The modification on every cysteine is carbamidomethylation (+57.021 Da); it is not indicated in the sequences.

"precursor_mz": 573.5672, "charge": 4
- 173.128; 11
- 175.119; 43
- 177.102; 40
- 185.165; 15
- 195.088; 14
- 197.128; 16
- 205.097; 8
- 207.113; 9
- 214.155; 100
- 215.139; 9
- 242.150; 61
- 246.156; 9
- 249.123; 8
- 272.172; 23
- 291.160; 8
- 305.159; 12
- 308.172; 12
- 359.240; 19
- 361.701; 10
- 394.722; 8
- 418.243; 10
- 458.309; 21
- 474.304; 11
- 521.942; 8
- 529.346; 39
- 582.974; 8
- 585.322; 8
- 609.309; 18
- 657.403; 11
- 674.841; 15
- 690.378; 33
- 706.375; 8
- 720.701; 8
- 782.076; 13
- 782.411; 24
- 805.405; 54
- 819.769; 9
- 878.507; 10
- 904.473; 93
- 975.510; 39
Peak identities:
| m/z | ion |
|---|---|
| 175.119 | y1 |
| 246.156 | y2 |
| 305.159 | b5++ |
| 359.240 | y3 |
| 361.701 | b6++ |
| 418.243 | b7++ |
| 458.309 | y4 |
| 521.942 | b14+++ |
| 529.346 | y5 |
| 609.309 | b5 |
| 657.403 | y6 |
| 782.411 | b14++ |
Call: REVSHILIKGDEADAQAVLAR
Confidence: almost certain
Could also be: -
PTMs: none
Molecular formula: C98H167N31O32
Mass error: +0.2 ppm
Bonds covered: 10 of 20
Protein: Periplasmic chaperone PpiD (VSAL_I0823, B6EHK8)
Protein positions: 271-291

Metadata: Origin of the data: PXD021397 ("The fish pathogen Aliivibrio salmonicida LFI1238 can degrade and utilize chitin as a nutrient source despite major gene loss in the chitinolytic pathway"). Sampled organism(s): Aliivibrio salmonicida LFI1238. Peptides were produced with trypsin as the protease. How were the spectra acquired? On Q Exactive, using HCD.